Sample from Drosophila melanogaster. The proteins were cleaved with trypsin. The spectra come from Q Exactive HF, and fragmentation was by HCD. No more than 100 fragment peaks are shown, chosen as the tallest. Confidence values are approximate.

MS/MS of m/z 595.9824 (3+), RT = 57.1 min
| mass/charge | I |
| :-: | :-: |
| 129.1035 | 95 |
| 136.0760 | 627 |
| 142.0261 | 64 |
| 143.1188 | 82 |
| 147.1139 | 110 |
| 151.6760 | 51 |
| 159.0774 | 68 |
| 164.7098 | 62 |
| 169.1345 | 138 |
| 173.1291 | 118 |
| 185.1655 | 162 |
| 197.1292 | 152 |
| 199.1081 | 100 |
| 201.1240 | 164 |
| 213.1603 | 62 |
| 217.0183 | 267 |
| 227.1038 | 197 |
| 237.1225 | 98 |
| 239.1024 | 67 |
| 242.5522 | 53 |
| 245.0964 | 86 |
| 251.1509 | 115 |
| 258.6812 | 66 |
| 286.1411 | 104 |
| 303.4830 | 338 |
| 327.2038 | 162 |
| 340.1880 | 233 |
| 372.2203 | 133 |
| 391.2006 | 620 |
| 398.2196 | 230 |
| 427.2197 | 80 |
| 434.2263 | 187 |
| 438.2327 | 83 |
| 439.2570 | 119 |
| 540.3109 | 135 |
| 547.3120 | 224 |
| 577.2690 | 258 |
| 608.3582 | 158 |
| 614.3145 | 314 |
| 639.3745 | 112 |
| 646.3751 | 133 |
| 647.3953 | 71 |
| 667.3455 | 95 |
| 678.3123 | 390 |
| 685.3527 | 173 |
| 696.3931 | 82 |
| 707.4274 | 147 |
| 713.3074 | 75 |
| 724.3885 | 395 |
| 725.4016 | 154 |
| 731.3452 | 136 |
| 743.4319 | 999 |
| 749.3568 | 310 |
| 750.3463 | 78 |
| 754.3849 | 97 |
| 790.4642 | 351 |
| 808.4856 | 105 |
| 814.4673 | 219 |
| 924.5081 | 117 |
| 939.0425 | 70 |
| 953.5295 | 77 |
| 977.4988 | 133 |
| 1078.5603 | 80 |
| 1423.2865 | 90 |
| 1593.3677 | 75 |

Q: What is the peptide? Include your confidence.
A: LSPELVGLDLATGEPM[Oxidation]K, 0.98

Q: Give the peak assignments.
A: y1-H2O at 129.1035, y1 at 147.1139, a2 at 173.1291, b2 at 201.1240, int. GLD at 286.1411, y3-CH4SO at 327.2038, int. PEL at 340.1880, y3 at 391.2006, b4 at 427.2197, int. PELV at 439.2570, b5 at 540.3109, y5 at 577.2690, y6-CH4SO at 614.3145, b6 at 639.3745, y6 at 678.3123, y7-CH4SO at 685.3527, b7 at 696.3931, y7-H2O at 731.3452, y7 at 749.3568, b9 at 924.5081